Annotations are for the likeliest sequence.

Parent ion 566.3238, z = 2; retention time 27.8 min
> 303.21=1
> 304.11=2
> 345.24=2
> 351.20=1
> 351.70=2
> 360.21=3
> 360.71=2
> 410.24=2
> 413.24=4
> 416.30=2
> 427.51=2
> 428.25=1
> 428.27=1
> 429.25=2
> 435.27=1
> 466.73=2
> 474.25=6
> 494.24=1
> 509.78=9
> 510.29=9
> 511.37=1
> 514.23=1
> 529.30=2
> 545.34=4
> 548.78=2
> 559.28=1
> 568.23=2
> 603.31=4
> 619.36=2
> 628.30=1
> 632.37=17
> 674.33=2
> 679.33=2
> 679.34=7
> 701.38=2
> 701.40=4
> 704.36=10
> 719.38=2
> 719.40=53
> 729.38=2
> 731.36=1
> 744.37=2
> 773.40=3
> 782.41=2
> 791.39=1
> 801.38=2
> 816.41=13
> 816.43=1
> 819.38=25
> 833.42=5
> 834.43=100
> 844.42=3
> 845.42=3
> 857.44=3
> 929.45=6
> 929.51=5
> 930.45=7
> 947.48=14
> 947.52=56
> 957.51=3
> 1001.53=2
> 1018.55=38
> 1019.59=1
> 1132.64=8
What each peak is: y_2 (303.21); y_3 (416.30); y_4 (545.34); y_5 (632.37); y_6 (719.40); y_7 (834.43); y_8 (947.52); y_9 (1018.55); y_9^2 (509.78); b_4 (413.24); y_6-18 (701.40); y_6-18^2 (351.20); y_7-18 (816.43); y_8-18 (929.51); y_9-17 (1001.53); SSE internal (304.11); y_9^2 13C (510.29)
Top hit: LAIDSSELKR 0.99
Molecular formula: C48H86N14O17
Cleavages seen: 8 of 9
Order taken from the database: K9-R10

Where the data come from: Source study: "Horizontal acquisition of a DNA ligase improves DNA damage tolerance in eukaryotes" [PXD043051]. The biological material was derived from Adineta vaga. The sample: material: whole animal soluble protein extract. Proteins were cut into peptides with trypsin. Spectra from timsTOF Pro.